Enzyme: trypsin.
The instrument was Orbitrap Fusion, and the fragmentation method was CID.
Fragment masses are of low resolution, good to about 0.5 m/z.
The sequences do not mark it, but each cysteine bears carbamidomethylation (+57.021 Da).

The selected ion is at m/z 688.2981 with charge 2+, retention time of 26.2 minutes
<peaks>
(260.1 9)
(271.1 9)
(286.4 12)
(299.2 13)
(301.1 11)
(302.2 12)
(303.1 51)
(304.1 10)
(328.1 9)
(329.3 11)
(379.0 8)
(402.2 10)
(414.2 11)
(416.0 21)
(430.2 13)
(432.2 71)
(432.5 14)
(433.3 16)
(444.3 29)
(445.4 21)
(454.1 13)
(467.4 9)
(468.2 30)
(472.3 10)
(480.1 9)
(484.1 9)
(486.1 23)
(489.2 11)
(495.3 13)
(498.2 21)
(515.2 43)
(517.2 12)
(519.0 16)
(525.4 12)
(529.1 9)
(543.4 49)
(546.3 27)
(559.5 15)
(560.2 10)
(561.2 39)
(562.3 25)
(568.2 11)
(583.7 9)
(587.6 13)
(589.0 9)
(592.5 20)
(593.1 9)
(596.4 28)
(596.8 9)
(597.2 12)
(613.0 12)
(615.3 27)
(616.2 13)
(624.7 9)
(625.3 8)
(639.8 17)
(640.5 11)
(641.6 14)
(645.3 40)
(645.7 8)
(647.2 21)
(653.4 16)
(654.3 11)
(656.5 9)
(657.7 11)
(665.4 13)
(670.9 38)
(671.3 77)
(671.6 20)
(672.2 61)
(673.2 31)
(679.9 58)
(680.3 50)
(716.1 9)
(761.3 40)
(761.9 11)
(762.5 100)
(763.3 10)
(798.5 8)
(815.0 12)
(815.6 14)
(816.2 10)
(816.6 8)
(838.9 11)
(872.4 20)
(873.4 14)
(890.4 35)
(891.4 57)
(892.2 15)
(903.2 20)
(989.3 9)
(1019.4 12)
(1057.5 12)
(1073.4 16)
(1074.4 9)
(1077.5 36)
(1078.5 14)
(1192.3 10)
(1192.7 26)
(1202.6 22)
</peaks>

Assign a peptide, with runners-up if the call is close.
  LADGEEAEEEQR	very strong

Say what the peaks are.
303.1 is y2; 414.2 is y3-H2O; 432.2 is y3; 468.2 is b5-H2O; 561.2 is y4; 596.4 is y10++; 615.3 is b6; 616.2 is b6 iso1; 680.3 is prec-NH3++; 761.3 is y6; 890.4 is y7; 1019.4 is y8; 1073.4 is b10; 1074.4 is b10 iso1

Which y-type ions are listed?
y2, y3, y4, y6, y7, y8 and y10.